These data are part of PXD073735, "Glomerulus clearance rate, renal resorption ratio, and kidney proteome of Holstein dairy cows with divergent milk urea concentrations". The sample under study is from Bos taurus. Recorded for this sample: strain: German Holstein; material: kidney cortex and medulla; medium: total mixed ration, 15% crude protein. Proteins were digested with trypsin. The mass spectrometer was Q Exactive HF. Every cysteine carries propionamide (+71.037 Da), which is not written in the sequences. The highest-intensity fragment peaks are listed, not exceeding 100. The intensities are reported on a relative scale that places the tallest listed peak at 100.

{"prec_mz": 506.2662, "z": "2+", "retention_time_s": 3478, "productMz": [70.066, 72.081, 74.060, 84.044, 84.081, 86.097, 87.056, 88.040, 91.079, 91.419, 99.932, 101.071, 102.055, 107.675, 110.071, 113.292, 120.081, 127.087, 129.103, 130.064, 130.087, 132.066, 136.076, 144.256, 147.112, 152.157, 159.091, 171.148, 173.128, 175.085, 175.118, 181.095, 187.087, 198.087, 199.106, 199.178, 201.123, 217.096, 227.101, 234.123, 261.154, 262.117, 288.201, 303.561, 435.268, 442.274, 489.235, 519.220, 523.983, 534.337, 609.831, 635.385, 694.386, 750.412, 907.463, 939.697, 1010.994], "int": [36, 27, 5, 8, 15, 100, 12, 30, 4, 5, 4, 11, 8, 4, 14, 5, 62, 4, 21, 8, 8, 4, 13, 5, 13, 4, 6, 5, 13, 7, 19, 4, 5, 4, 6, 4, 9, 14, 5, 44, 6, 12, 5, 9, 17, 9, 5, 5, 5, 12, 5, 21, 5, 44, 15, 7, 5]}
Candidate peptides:
  NFDTVFLR [0.99]
Theoretical neutral mass: 1010.5185 Da
Intensity explained: 57%
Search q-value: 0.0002
Source protein: AFG1-like ATPase (AFG1L, A0AAA9SFB8)
Location: 366-373
Order not fixed by the main ion series: N1-F2
Fragment matches:
y1 +R: 175.118
y2 +L: 288.201
y3 +F: 435.268
y4 +V: 534.337
y5 +T: 635.385
y6 +D: 750.412
b2 +NF: 262.117
a1: 87.056
a2: 234.123
int(TV-CO): 173.128
int(TV): 201.123
imm(V): 72.081
imm(T): 74.060
imm(L/I): 86.097
imm(D): 88.040
imm(F): 120.081